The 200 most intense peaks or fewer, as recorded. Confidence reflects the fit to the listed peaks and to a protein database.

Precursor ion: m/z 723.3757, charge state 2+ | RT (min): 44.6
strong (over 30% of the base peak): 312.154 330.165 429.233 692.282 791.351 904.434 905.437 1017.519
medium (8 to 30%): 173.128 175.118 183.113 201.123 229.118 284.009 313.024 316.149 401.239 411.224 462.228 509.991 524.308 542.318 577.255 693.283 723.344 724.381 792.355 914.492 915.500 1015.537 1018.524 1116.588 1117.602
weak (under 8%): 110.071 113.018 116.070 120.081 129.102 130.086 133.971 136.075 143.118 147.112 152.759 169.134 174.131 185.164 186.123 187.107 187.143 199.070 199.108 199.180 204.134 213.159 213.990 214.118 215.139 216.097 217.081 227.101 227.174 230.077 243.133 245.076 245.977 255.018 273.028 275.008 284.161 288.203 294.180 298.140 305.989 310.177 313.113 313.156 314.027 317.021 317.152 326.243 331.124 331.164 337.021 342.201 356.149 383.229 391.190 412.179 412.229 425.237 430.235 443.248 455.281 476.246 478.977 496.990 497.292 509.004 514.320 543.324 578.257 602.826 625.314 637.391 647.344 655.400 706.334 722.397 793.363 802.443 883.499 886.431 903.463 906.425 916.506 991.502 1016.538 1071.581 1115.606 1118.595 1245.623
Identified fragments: 173.128 a2, 174.131 a2 isotope, 175.118 y1, 183.113 b2-H2O, 185.164 internal VI-CO, 199.070 internal SE-H2O, 199.180 internal IL-CO, 201.123 b2, 213.159 internal VI, 217.081 internal SE, 227.174 internal IL, 229.118 internal EV, 298.140 internal SEV-H2O, 312.154 b3-H2O, 313.156 b3-H2O isotope, 316.149 internal SEV, 317.152 internal SEV isotope, 326.243 internal VIL, 330.165 b3, 342.201 internal EVI, 391.190 y3, 401.239 a4, 411.224 b4-H2O, 412.229 b4-H2O isotope, 429.233 b4, 430.235 b4 isotope, 455.281 internal EVIL, 462.228 y4, 514.320 a5, 524.308 b5-H2O, 542.318 b5, 543.324 b5 isotope, 577.255 y5, 578.257 y5 isotope, 637.391 b6-H2O, 655.400 b6, 692.282 y6, 693.283 y6 isotope, 791.351 y7, 792.355 y7 isotope, 793.363 y7 2nd isotope, 886.431 y8-H2O, 904.434 y8, 905.437 y8 isotope, 1017.519 y9, 1018.524 y9 isotope, 1116.588 y10, 1245.623 y11
Leading candidate: LSEVILVDDASER, 99%
Theoretical neutral mass: 1444.7409 Da; Mass error: -2.8 ppm; Protein's organism: Homo sapiens; Observed mass: 1444.737 Da

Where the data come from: Organism: Homo sapiens. Fragment ions were generated by HCD.